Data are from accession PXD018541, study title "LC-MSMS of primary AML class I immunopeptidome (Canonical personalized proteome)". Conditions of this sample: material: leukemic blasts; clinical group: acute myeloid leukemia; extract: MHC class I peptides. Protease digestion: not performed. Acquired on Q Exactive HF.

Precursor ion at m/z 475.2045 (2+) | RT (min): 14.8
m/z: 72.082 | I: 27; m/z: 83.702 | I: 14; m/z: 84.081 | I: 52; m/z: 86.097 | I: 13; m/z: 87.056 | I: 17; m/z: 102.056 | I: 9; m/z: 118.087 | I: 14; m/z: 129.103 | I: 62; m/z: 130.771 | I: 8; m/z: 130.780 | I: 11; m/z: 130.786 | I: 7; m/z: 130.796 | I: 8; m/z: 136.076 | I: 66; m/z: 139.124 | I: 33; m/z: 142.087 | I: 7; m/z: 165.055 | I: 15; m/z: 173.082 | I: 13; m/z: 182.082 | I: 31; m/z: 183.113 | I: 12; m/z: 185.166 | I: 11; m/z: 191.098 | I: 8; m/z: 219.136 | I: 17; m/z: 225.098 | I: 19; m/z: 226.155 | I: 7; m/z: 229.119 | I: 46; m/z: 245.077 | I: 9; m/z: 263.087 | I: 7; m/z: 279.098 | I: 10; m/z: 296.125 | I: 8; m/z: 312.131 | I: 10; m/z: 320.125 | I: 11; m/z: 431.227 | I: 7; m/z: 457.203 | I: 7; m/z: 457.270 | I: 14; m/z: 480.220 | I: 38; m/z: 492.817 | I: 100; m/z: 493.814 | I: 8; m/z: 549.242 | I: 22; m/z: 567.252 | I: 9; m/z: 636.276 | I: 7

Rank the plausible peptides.
HSSPASSNY [99%]

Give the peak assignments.
imm. N 87.056
imm. Y 136.076
y1 182.082
b2 225.098
y2-NH3 279.098
y2 296.125
b3 312.131
int PASSN 457.203
b5 480.220
b6-H2O 549.242
b6 567.252
b7-H2O 636.276

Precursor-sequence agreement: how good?
m/z (calc) = 475.2041; error = +0.8 ppm.

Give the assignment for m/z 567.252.
m/z 567.252 is due to b6, that is, the first 6 residues (HSSPAS), charge 1+.

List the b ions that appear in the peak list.
b2, b3, b5 and b6.

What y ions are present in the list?
y1 and y2.